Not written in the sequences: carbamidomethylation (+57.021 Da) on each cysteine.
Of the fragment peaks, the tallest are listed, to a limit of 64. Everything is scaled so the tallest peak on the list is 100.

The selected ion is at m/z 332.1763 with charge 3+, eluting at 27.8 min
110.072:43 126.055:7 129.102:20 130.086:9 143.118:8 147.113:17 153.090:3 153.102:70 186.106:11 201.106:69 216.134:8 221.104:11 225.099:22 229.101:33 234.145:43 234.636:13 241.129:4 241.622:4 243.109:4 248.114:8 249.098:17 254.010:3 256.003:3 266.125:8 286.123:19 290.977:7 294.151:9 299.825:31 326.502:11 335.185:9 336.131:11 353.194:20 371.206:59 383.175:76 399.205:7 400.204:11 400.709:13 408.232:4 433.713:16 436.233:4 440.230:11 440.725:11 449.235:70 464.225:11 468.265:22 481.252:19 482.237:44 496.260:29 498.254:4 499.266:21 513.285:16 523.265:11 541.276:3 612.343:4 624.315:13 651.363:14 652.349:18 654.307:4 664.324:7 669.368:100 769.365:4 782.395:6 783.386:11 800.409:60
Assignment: PPMGIQHSK
Chance of being right: 99%
Close rivals: none
PTMs: none | Chemical formula: C43H71N13O12S | Precursor mass error: +0.5 ppm | Protein match: Protein Cripto (CRIPTO, P13385) | Protein's organism: Homo sapiens | Neutral mass: 993.507 Da | Order taken from the database: none
Ions assigned:
imm. H: 110.07
y1-H2O: 129.10
y1-NH3: 130.09
y1: 147.11
y3++: 186.11
int(PM-CO): 201.11
y2-H2O: 216.13
int(HS): 225.10
int(PM): 229.10
y2: 234.15
y4-H2O++: 241.13
y4-NH3++: 241.62
int(QH): 266.13
int(PMG): 286.12
y8+++: 299.83
precursor-NH3+++: 326.50
y6++: 335.19
y3-H2O: 353.19
y3: 371.21
b4: 383.18
int(PMGI): 399.21
y7++: 400.71
int(GIQH): 436.23
y8-H2O++: 440.23
y8-NH3++: 440.73
y8++: 449.24
a5: 468.27
y4-H2O: 481.25
y4-NH3: 482.24
b5: 496.26
y4: 499.27
y5: 612.34
b6: 624.32
y6-H2O: 651.36
y6-NH3: 652.35
int(PMGIQH): 664.32
y6: 669.37
y7-H2O: 782.40
y7-NH3: 783.39
y7: 800.41

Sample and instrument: The sample is from Homo sapiens. The fragmentation method was HCD.